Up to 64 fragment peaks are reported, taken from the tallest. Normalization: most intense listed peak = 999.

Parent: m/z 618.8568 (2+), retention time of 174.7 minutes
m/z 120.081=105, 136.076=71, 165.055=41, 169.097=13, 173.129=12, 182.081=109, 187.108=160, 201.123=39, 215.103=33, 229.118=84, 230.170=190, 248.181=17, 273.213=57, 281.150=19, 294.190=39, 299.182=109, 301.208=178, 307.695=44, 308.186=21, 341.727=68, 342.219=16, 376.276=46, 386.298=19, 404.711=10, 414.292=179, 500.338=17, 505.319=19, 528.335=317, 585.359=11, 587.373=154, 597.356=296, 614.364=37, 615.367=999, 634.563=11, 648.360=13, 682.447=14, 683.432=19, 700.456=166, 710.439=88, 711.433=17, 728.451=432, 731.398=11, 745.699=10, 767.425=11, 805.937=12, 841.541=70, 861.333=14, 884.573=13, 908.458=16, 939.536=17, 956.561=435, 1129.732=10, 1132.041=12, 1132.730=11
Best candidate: [TMT6plex]-ALNSIIDVY (very strong, 99%)
Modifications: a TMT 6/10/11-plex tag on the N-terminus; Elemental formula: C54[13C]4H94N11[15N]O17; Calculated monoisotopic mass: 1235.6964 Da; Precursor mass error: +2.1 ppm; Explained intensity: 84%; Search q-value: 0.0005; Observed mass: 1235.699 Da; Cleavage: one end was not made by the enzyme; Stretches of unproven order: none
Peak labels: 136.076 (immonium Y); 173.129 (int(SI-CO)); 182.081 (y1); 187.108 (int(DV-CO)); 201.123 (int(SI)); 215.103 (int(DV)); 229.118 (int(ID)); 230.170 (cleaved tag); 273.213 (a1); 281.150 (y2); 301.208 (b1); 386.298 (a2); 414.292 (b2); 500.338 (a3); 528.335 (b3); 587.373 (a4); 597.356 (b4-H2O); 615.367 (b4); 700.456 (a5); 710.439 (b5-H2O); 728.451 (b5); 841.541 (b6); 939.536 (b7-NH3); 956.561 (b7)

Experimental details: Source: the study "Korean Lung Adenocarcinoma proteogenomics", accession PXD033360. Taxonomy: Homo sapiens. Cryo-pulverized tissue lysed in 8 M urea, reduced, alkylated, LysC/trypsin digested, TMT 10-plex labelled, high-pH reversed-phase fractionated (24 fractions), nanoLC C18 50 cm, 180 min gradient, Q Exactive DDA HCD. Experimental condition: material: lung tissue; clinical group: never-smoker lung adenocarcinoma without EGFR or ALK alteration; extract: tryptic peptides, high-pH reversed-phase fraction, global proteome; fraction: 22. Digest: trypsin. Instrument: Q Exactive (fragmentation by HCD).